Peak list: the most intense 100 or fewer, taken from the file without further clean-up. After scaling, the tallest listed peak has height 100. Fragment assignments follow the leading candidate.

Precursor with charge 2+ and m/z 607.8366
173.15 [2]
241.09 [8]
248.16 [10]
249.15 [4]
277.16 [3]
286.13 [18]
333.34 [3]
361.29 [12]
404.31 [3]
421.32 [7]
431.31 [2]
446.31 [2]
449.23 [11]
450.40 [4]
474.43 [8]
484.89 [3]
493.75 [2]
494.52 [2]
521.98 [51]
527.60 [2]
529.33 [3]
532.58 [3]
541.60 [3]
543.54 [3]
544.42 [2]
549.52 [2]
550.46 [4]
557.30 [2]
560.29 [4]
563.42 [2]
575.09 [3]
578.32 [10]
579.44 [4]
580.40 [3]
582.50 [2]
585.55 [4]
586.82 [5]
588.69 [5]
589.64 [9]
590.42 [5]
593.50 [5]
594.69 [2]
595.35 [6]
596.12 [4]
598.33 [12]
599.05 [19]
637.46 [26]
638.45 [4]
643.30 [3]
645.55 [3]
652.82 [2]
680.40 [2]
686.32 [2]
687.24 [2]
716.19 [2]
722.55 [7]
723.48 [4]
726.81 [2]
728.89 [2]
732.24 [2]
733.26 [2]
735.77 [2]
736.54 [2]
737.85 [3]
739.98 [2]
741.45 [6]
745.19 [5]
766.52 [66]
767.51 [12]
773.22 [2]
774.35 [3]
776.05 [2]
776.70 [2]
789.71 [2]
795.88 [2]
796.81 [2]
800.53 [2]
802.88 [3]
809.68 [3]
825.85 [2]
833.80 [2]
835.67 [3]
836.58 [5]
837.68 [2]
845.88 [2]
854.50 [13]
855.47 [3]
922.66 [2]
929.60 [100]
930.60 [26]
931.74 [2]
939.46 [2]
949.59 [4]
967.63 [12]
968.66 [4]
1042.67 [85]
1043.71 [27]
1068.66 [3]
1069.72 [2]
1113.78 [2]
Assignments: 173.15 b2 | 248.16 y2 | 286.13 b3 | 361.29 y3 | 421.32 a4 | 431.31 b4-H2O | 449.23 b4 | 450.40 b4 13C | 474.43 y4 | 521.98 y8²⁺ | 560.29 b5-H2O | 578.32 b5 | 579.44 b5 13C | 599.05 parent-H2O²⁺ | 637.46 y5 | 638.45 y5 13C | 741.45 b6 | 766.52 y6 | 767.51 y6 13C | 836.58 b7-H2O | 837.68 b7-H2O 13C | 854.50 b7 | 855.47 b7 13C | 929.60 y7 | 930.60 y7 13C | 949.59 b8-H2O | 967.63 b8 | 968.66 b8 13C | 1042.67 y8 | 1043.71 y8 13C | 1068.66 b9 | 1069.72 b9 13C
Matches:
1. TALYEYLITK [secure]
Modified residues: none
Molecular formula: C58H91N11O17
Theoretical neutral mass: 1213.6594 Da
Explained intensity: 73%
Bond coverage: 8 of 9
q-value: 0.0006
From protein: Glutamate--tRNA ligase (gltX, A0A1M5WLZ5)
Protein positions: 24-33
Order not shown by the fragments: T1-A2

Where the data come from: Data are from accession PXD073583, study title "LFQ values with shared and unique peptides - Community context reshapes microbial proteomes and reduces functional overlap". Sample details: medium: YCFA medium. The digestion used trypsin. Note that fragmentation was by CID. Low-resolution MS/MS; allow 0.5 m/z on fragment masses.